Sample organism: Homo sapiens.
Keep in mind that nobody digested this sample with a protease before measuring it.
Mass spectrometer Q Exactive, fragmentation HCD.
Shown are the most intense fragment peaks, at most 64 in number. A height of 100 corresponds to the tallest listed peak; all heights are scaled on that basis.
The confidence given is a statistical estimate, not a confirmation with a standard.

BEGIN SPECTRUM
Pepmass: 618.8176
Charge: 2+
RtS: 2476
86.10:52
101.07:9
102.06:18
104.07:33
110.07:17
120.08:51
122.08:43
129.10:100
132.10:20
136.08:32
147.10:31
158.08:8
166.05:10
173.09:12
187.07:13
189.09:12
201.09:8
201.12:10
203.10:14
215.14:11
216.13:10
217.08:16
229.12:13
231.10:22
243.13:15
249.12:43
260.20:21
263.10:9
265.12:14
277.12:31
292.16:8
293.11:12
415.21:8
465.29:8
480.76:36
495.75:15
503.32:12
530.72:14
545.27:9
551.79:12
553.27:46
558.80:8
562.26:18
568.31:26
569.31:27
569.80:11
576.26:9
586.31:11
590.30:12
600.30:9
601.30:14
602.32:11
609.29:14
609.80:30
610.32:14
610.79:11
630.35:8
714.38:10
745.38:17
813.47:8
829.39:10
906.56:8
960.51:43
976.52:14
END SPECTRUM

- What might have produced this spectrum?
  FESKDRQVDL (confidence 99%)

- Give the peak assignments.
  y1	132.10
y5	630.35
y6	745.38
y8	960.51
y8²⁺	480.76
y9²⁺	545.27
b2	277.12
b8²⁺	495.75
b9²⁺	553.27
y2-H2O	229.12
a2	249.12
immonium L/I	86.10
immonium Q	101.07
immonium E	102.06
immonium F	120.08